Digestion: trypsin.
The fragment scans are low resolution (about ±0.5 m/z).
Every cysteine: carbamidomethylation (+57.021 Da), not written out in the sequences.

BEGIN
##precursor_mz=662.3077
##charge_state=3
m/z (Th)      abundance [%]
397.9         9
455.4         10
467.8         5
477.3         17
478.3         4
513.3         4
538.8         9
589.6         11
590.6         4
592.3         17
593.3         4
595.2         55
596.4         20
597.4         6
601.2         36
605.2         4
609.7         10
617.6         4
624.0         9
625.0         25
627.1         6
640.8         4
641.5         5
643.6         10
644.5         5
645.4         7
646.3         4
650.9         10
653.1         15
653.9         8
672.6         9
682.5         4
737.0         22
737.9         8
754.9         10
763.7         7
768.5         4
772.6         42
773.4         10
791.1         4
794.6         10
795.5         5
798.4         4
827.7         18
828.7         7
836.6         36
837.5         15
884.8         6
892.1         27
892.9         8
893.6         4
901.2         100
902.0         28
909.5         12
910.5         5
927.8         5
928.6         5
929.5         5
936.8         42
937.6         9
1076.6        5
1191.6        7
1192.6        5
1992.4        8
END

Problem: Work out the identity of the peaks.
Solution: {"y4": 477.3, "y5": 592.3, "y7": 794.6, "y7^2": 397.9, "y8": 909.5, "y8^2": 455.4, "y11^2": 672.6, "y12^2": 737.0, "y13^2": 772.6, "y14^2": 836.6, "y15^2": 901.2, "y15^3": 601.2, "y16^2": 936.8, "y16^3": 625.0, "b5": 513.3, "b7": 798.4, "b9": 1076.6, "b9^2": 538.8, "b10": 1191.6, "b13^2": 754.9, "y6-18": 645.4, "y14-18^2": 827.7, "y15-18^2": 892.1, "y15-18^3": 595.2, "b11-18^2": 653.1, "y4 iso1": 478.3, "y5 iso1": 593.3, "y7 iso1": 795.5, "y8 iso1": 910.5, "b10 iso1": 1192.6}

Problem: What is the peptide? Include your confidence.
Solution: LAEQAERYDDMADAMKK (99%)

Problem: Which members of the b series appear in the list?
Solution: b5, b7, b9, b10 and b13.

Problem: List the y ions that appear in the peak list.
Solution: y4, y5, y7, y8, y11, y12, y13, y14, y15 and y16.

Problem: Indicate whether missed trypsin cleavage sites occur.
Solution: The count is 2, after R7 and K16.

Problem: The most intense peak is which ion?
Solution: The signal at m/z 901.2 is annotated y15^2: the last 15 residues (EQAERYDDMADAMKK), charge 2+.